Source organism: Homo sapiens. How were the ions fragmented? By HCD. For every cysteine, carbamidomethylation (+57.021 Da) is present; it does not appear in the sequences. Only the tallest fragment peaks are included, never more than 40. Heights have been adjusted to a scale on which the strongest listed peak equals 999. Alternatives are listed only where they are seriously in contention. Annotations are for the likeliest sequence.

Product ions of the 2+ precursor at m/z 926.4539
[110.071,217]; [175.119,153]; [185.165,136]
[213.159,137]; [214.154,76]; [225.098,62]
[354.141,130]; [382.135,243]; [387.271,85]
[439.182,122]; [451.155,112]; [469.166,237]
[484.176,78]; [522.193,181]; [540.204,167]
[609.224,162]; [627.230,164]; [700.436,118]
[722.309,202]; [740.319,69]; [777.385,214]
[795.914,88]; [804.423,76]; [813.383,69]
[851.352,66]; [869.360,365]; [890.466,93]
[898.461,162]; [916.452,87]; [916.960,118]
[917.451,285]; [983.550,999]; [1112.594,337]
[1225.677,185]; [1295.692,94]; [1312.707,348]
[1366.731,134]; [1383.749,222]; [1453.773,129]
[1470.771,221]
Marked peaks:
- y1, 175.119
- y3, 387.271
- y6, 700.436
- y9, 983.550
- y10, 1112.594
- y11, 1225.677
- y12, 1312.707
- y13, 1383.749
- y14, 1470.771
- y15++, 804.423
- b3, 382.135
- b4, 469.166
- b5, 540.204
- b6, 627.230
- b7, 740.319
- b8, 869.360
- y12-NH3, 1295.692
- y13-NH3, 1366.731
- y15-NH3++, 795.914
- b4-H2O, 451.155
- b5-H2O, 522.193
- b6-H2O, 609.224
- b7-H2O, 722.309
- b8-H2O, 851.352
- a3, 354.141
- precursor-H2O++, 917.451
- internal LV-CO, 185.165
- internal LV, 213.159
- internal HS, 225.098
- imm. H, 110.071
Leading candidate: [+42.0106]-SDHSASLEPGELAELVR - secure, 99%
Mods: acetylation on the N-terminus
Precursor mass error: -4.2 ppm
Taxon: Homo sapiens
Residues the ladder does not order: S1-D2, P9-E11, L12-E14, L15-V16